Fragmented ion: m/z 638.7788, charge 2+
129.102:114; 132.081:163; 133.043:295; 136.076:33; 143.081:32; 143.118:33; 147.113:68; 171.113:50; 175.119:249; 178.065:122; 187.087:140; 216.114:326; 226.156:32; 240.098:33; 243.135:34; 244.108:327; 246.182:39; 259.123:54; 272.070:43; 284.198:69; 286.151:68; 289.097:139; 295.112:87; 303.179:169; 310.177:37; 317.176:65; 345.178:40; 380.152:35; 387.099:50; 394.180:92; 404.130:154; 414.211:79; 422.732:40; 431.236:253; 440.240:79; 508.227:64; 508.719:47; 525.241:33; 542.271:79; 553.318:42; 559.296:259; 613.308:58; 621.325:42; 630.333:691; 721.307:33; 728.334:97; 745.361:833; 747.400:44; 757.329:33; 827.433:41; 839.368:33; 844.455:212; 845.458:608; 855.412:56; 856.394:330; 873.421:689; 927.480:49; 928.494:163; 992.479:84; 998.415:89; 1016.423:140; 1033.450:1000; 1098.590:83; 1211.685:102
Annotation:
ion	m/z
y1 +R	175.12
y2 +Q	303.18
y3 +Q	431.24
y4 +Q	559.30
y5 +A	630.33
y6 +D	745.36
y7 +Q	873.42
y8 +C[Carbamidomethyl]	1033.45
b2 +GW	244.11
y2-NH3	286.15
y3-NH3	414.21
y4-NH3	542.27
y5-NH3	613.31
y6-NH3	728.33
y7-H2O	855.41
y7-NH3	856.39
y8-NH3	1016.42
y8-H2O²⁺	508.23
y8-NH3²⁺	508.72
a2	216.11
internal C[Carbamidomethyl]Q	289.10
Imm-C(cam)	133.04
Rank 1: GWC[Carbamidomethyl]QDAQQQR
Match probability: 99%
Modified residues: carbamidomethylation on C3
Molecular formula: C51H77N19O18S
Error: +1.2 ppm
Intensity explained: 65%
Bonds covered: 8 of 9
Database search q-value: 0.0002
Precursor neutral mass: 1275.543 Da
Probable co-eluting peptide: IGIM[Oxidation]PGHIHQR, 2+, precursor 637.84. Ions: b2 171.11, b3 284.20, y3 440.24, y4 553.32, y6 747.40, y7 844.46

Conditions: The study traces how sperm conjugation evolved across arthropods and uses comparative proteomics of spermatostyles (sperm conjugate structures) from true bugs to test for molecular convergence with beetles. Spermatostyles pooled from several males were prepared in two replicate samples per species, each split into four gel slices. The sample: organism: Cuerna striata; material: spermatostyles (pooled from several males); extract: SDS-PAGE gel slice, in-gel tryptic digest; fraction: gel slice 3. Digestion was done with trypsin. Instrument | Orbitrap Fusion Lumos.